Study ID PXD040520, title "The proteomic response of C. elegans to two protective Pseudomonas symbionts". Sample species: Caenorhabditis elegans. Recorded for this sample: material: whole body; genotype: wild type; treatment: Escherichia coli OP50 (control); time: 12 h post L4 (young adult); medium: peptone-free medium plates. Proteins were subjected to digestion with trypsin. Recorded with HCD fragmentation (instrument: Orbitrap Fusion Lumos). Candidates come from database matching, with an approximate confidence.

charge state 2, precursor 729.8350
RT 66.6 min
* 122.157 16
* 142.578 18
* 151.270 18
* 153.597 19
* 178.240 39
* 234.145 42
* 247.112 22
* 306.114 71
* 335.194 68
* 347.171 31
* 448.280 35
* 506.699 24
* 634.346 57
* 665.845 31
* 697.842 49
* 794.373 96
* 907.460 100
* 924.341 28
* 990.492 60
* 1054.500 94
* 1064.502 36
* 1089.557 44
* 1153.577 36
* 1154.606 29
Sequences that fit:
  TGM[+15.9949]VM[+15.9949]LC[+57.0215]GEITSK 99%
PTMs: oxidation on M3, oxidation on M5 and carbamidomethylation on C7
Precursor error: -0.7 ppm
Explained intensity: 69%
Bond coverage: 8 of 12
Precursor neutral mass: 1457.655 Da
Residues the ladder does not order: T1-M3, G8-E9, S12-K13
Interpreted peaks: 234.15 (y2); 247.11 (internal M[+15.9949]V); 306.11 (b3); 335.19 (y3); 448.28 (y4); 634.35 (y6); 697.84 (parent-CH4SO^2); 794.37 (y7); 907.46 (y8); 990.49 (y9-CH4SO); 1054.50 (y9); 1153.58 (y10)